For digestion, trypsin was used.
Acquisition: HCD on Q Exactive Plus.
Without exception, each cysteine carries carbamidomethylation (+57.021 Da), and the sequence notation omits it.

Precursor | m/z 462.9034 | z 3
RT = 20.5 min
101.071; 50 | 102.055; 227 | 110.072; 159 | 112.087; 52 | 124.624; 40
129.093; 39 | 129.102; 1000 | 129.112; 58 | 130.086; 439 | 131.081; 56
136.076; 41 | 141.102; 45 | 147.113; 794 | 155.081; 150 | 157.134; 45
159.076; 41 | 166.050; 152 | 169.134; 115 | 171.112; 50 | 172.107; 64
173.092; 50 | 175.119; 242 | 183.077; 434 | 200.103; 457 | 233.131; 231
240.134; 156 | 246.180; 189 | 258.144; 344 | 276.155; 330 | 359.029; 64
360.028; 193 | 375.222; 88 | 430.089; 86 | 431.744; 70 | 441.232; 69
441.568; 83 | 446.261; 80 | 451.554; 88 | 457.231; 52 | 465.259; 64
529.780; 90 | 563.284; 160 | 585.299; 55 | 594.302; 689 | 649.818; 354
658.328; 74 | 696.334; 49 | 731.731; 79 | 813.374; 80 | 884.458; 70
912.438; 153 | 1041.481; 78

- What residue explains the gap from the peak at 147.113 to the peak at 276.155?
  The interval measures 129.042 and matches glutamate (E), residue mass 129.043.

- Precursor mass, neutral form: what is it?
  Computed: 1385.688 Da. Method: (m/z − 1.00728) × 3.

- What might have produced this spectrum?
  1. AQEENRNVAVEK, 0.99

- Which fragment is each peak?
  147.113,y1
276.155,y2
375.222,y3
446.261,y4
465.259,y8++
529.780,y9++
594.302,y10++
658.328,y11++
200.103,b2
129.102,y1-H2O
130.086,y1-NH3
258.144,y2-H2O
585.299,y10-H2O++
649.818,y11-NH3++
183.077,b2-NH3
172.107,a2
457.231,precursor-NH3+++
171.112,internal VA
101.071,imm(Q)
102.055,imm(E)
112.087,imm(R-NH3)
129.112,imm(R)

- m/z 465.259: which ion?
  m/z 465.259 is assigned as y8++, that is, the last 8 residues (NRNVAVEK), charge 2+.

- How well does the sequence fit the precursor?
  Theoretical m/z 462.9039; mass error -1.1 ppm.

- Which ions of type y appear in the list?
  y1, y2, y3, y4, y8, y9, y10 and y11.